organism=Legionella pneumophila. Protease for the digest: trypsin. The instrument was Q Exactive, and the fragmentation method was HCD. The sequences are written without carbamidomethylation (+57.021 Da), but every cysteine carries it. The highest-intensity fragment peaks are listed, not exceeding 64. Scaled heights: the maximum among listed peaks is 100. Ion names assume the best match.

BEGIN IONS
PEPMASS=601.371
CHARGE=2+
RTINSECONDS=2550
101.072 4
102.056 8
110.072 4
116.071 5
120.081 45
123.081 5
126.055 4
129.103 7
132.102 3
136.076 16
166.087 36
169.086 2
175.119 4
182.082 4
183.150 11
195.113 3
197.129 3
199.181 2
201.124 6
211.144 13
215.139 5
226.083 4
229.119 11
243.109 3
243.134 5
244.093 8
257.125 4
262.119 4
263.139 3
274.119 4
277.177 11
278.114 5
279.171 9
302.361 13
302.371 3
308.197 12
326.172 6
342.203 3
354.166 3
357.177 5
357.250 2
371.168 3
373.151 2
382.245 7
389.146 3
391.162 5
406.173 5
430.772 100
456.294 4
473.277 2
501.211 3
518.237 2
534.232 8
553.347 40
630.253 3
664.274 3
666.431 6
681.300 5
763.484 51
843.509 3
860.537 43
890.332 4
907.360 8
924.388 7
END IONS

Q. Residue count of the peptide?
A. 11 residues.

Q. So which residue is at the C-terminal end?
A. That is arginine (R).

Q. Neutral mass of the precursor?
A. Applying (m/z − 1.00728) × 2 yields 1200.727 Da.

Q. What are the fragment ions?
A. y1 = 175.119, y4 = 456.294, y5 = 553.347, y5++ = 277.177, y6 = 666.431, y7 = 763.484, y7++ = 382.245, y8 = 860.537, y8++ = 430.772, b2 = 229.119, b3 = 342.203, a2 = 201.124, int(IP-CO) = 183.150, int(PP) = 195.113, int(IP) = 211.144, int(IPP) = 308.197, int(DIP) = 326.172

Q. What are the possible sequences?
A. IDIPPLPPALR
Certainty: near certain, 99%
Competing matches: none

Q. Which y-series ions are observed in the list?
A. y1, y4, y5, y6, y7 and y8.